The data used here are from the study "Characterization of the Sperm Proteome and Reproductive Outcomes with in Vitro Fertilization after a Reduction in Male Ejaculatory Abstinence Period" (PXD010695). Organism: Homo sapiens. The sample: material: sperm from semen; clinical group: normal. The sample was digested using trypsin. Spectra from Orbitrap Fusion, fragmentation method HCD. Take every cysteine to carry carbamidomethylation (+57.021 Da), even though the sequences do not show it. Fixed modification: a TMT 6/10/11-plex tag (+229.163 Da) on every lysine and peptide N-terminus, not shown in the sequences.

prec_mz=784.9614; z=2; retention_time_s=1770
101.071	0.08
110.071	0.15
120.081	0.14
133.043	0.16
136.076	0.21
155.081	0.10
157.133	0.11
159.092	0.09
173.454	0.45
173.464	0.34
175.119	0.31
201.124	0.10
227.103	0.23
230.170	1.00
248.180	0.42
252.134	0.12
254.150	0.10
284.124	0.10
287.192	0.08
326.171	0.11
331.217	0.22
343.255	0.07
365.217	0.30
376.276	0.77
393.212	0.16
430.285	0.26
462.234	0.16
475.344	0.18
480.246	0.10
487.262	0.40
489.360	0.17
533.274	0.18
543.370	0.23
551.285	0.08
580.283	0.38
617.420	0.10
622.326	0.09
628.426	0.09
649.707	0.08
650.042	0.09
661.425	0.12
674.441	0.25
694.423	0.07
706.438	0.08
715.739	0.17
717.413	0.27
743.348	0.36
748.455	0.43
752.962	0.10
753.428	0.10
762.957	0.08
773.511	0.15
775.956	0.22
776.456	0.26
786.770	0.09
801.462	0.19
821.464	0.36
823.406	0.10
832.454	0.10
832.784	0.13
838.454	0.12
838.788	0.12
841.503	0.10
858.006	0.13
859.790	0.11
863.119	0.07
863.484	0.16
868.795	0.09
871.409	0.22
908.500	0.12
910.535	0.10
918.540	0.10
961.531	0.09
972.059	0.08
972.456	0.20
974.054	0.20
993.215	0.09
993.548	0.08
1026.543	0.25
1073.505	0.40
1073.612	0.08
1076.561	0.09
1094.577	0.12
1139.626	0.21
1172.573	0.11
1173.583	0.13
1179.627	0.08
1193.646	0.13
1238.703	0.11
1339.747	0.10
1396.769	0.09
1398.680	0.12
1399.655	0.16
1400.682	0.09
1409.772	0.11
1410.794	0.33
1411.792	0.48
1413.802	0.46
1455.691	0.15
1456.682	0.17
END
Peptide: TVLYDSWVK
How sure: 0.99
PTMs: only the fixed ones
Formula: C69[13C]8H119N13[15N]2O19
Theoretical neutral mass: 1567.9016 Da
Mass error: +4.3 ppm
Explained intensity: 31%
Backbone bonds with an ion: 8 of 8
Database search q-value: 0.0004
Protein match: Dynein axonemal heavy chain 1 (DNAH1, Q9P2D7)
Position in protein: 3170-3178
Stretches of unproven order: none
Peak identities: 376.276 y1 +K, 475.344 y2 +V, 661.425 y3 +W, 748.455 y4 +S, 863.484 y5 +D, 1026.543 y6 +Y, 1139.626 y7 +L, 1238.703 y8 +V, 331.217 b1 +T, 430.285 b2 +V, 543.370 b3 +L, 706.438 b4 +Y, 821.464 b5 +D, 908.500 b6 +S, 1094.577 b7 +W, 1193.646 b8 +V, 1076.561 b7-H2O, 775.956 precursor-H2O^2+, 776.456 precursor-NH3^2+, 136.076 Imm-Y, 159.092 Imm-W, 230.170 tag ion